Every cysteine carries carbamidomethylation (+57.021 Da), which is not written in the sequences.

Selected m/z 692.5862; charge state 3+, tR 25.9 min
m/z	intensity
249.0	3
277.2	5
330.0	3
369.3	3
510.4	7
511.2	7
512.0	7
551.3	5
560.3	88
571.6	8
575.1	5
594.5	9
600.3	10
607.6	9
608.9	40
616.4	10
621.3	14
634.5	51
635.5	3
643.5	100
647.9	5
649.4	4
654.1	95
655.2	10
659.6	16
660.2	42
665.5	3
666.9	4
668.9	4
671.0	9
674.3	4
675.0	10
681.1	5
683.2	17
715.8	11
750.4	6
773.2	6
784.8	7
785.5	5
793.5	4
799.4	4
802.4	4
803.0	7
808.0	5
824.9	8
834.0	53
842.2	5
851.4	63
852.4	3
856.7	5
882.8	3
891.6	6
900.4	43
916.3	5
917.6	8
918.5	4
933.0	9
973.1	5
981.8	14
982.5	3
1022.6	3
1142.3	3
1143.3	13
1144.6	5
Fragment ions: [(851.4, "y15-H3PO4++ or b14++"), (900.4, "y15++"), (660.2, "parent-H3PO4+++"), (981.8, "y16++"), (715.8, "y12++"), (600.3, "y5-NH3"), (933.0, "y16-H3PO4++"), (571.6, "y14+++"), (803.0, "b14-H3PO4++"), (808.0, "y14-H3PO4++"), (277.2, "b2"), (666.9, "y12-H3PO4++")]
Match: IYSS(+79.97)DS(+79.97)DEGSEEDKAQR
Probability: 50%
Could also be: IYSS(+79.97)DSDEGS(+79.97)EEDKAQR, 35%; IYS(+79.97)SDS(+79.97)DEGSEEDKAQR, 5%
Organism: Mus musculus; Precursor neutral mass: 2074.737 Da

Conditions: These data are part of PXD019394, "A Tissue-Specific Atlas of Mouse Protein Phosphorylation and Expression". Sample source (organism): Mus musculus. Sample details: run type: fraction series; material: testis; extract: phosphopeptides, SCX-IMAC enrichment; fraction: 6. Cleavage enzyme: trypsin. The peptide ions were fragmented by CID; the mass spectrometer was LTQ Orbitrap. MS2 resolution: low (0.5 m/z tolerance).